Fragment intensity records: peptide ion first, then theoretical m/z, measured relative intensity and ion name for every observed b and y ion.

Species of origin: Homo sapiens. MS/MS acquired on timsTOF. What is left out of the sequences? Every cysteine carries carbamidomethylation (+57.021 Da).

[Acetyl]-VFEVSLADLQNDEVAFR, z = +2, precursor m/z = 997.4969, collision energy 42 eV
322.19 83 y2
393.22 100 y3
418.20 51 b3
492.29 43 y4
517.27 99 b4
604.30 81 b5
621.34 83 y5
717.38 69 b6
736.36 84 y6
788.42 64 b7
850.41 64 y7
903.45 94 b8
978.46 51 y8
1016.53 99 b9
1091.55 78 y9
1144.59 73 b10
1206.57 88 y10
1277.61 29 y11
1373.66 49 b12
1390.70 43 y12
1477.73 40 y13

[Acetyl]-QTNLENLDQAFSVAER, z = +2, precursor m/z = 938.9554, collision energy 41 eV
375.20 72 y3
499.25 91 b4
561.30 27 y5
628.29 26 b5
708.37 100 y6
779.40 68 y7
855.42 24 b7
907.46 56 y8
1022.49 48 y9
1135.57 36 y10
1169.54 56 b10
1249.62 16 y11
1316.61 18 b11
1378.66 42 y12
1403.64 23 b12

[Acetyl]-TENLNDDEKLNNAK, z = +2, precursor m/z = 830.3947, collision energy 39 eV
273.11 97 b2
387.15 79 b3
446.24 54 y4
500.24 65 b4
559.32 45 y5
614.28 50 b5
687.41 90 y6
729.30 100 b6
816.46 72 y7
844.33 52 b7
931.48 87 y8
973.37 50 b8
1160.55 70 y10
1273.64 55 y11
1328.60 34 b11

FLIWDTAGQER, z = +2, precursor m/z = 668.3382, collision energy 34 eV
261.16 25 b2
374.24 8 b3
489.24 16 y4
560.28 67 y5
560.32 10 b4
661.33 59 y6
675.35 10 b5
776.35 77 y7
776.40 6 b6
847.43 10 b7
904.46 8 b8
962.43 100 y8
1075.52 24 y9
1188.60 15 y10

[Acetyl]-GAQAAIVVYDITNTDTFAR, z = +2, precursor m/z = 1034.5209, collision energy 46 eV
370.17 49 b4
441.21 55 b5
494.27 58 y4
554.29 37 b6
609.30 60 y5
653.36 100 b7
710.35 48 y6
752.43 55 b8
824.39 27 y7
925.44 27 y8
1030.52 34 b10
1143.60 37 b11
1153.55 66 y10
1316.61 37 y11
1415.68 19 y12
1514.75 37 y13

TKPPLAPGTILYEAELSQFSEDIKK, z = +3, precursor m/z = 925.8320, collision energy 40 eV
230.15 59 b2
275.21 66 y2
597.82 90 y10^2
608.38 44 b6
632.36 68 y5
791.43 99 b15^2
866.46 82 y7
994.52 72 y8
1081.55 83 y9
1084.56 89 y19^2
1089.67 63 b11
1120.08 96 y20^2
1194.60 48 b22^2
1194.64 28 y10
1225.15 100 y22^2
1252.73 45 b12
1273.67 89 y23^2
1323.68 36 y11

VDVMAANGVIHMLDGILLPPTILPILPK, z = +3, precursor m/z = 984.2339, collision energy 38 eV
516.25 38 b5
544.86 100 y10^2
587.29 35 b6
714.48 41 y13^2
758.35 51 b8
875.45 99 b17^2
1047.64 39 y19^2
1088.71 21 y10
1201.79 26 y11

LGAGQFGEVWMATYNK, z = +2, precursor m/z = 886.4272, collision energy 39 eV
261.16 39 y2
299.17 30 b4
424.22 53 y3
427.23 100 b5
525.27 64 y4
574.30 28 b6
596.30 68 y5
631.32 24 b7
727.34 100 y6
760.36 72 b8
859.43 63 b9
913.42 67 y7
1012.49 28 y8
1045.51 22 b10
1141.53 14 y9
1176.55 12 b11
1198.56 54 y10
1247.59 17 b12
1345.62 25 y11
1348.64 22 b13
1473.68 12 y12
1511.70 9 b14
1530.70 15 y13
1625.74 21 b15
1658.76 5 y15

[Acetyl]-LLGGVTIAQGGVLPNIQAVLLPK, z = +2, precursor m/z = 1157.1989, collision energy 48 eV
357.25 55 y3
470.33 93 y4
482.30 57 b5
569.40 27 y5
583.34 76 b6
640.44 31 y6
696.43 56 b7
767.47 42 b8
768.50 39 y7
881.58 61 y8
895.52 100 b9
952.55 45 b10
1009.57 30 b11
1092.68 48 y10
1108.64 47 b12
1205.76 39 y11
1221.72 59 b13
1304.83 26 y12
1361.85 35 y13
1418.87 24 y14
1546.93 25 y15
1617.97 24 y16

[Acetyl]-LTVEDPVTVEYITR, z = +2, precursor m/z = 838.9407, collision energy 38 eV
257.15 48 b2
276.17 75 y2
356.22 27 b3
389.25 36 y3
485.26 71 b4
552.31 24 y4
600.29 100 b5
681.36 28 y5
697.34 30 b6
780.43 35 y6
796.41 14 b7
881.47 14 y7
897.46 15 b8
980.54 27 y8
1077.59 63 y9
1125.57 30 b10
1192.62 20 y10
1288.63 34 b11
1321.66 48 y11
1420.73 27 y12
1521.78 49 y13

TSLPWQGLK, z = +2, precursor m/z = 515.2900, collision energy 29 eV
317.22 9 y3
445.28 26 y4
631.36 73 y5
728.41 100 y6
841.49 21 y7
883.47 11 b8
928.53 28 y8

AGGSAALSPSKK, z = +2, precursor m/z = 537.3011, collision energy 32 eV
273.12 55 b4
344.16 33 b5
362.24 67 y3
415.19 48 b6
459.29 100 y4
528.28 89 b7
546.32 84 y5
659.41 75 y6
730.45 86 y7
801.48 39 y8
888.51 17 y9
927.49 29 b11
945.54 59 y10
1002.56 33 y11

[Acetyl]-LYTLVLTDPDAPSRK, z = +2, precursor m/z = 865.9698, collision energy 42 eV
319.17 63 b2
420.21 100 b3
487.30 66 y4
533.30 27 b4
558.34 55 y5
632.37 58 b5
745.45 55 b6
770.42 58 y7
846.50 47 b7
885.44 33 y8
961.52 33 b8
986.49 27 y9
1099.57 59 y10
1173.60 29 b10
1198.64 20 y11
1412.77 64 y13